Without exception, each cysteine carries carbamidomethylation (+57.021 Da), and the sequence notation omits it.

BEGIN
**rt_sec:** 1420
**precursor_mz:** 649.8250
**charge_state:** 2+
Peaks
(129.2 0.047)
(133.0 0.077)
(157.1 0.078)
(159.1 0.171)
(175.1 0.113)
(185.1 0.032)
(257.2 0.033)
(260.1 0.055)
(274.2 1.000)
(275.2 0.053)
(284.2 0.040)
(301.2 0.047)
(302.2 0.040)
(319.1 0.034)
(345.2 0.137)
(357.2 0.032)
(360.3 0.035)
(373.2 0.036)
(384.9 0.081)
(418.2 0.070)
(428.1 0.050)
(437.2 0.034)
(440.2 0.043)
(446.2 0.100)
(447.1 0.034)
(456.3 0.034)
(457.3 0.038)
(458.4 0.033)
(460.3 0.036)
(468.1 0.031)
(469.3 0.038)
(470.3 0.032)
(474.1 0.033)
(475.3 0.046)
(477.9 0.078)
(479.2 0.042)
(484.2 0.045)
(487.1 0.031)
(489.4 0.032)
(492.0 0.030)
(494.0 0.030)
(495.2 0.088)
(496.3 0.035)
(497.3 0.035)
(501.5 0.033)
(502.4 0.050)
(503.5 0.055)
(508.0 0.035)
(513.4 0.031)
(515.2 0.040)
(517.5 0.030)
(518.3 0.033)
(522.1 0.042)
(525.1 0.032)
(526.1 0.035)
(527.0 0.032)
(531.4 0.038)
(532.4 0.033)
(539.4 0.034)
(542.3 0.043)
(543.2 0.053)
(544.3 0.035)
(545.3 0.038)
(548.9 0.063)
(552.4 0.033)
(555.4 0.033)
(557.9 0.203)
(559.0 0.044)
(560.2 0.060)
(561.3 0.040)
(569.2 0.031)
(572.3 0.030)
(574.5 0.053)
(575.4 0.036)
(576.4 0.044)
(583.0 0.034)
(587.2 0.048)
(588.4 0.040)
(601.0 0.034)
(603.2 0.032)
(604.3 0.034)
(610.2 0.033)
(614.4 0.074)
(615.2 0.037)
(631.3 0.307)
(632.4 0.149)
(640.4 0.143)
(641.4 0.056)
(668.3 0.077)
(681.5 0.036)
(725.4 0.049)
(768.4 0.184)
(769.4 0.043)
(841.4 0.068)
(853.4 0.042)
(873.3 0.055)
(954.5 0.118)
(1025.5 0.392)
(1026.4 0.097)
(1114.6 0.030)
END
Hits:
* ALCWHGKGDVR (prob. 99%)
Mods: only the fixed ones
Elemental formula: C56H87N19O15S
Error: +0.4 ppm
Share of listed intensity explained: 48%
Backbone bonds with an ion: 7 of 10
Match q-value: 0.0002
Residues the ladder does not order: A1-L2, G6-K7, G8-D9
Fragment annotation: 159.1 immonium W, 175.1 y1, 185.1 b2, 274.2 y2, 345.2 b3, 384.9 y7++, 446.2 y4, 447.1 y4 isotope, 557.9 y9++, 631.3 y6, 632.4 y6 isotope, 668.3 b5, 768.4 y7, 769.4 y7 isotope, 853.4 b7, 954.5 y8, 1025.5 b9, 1026.4 b9 isotope, 1114.6 y9

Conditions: Species in the dataset: Rhizobium sp. Leaf68 and Sphingomonas sp. Leaf257. Protein digestion was performed with trypsin. Precursors were fragmented using HCD; instrument: Orbitrap Fusion. The fragment scans are low resolution (about ±0.5 m/z).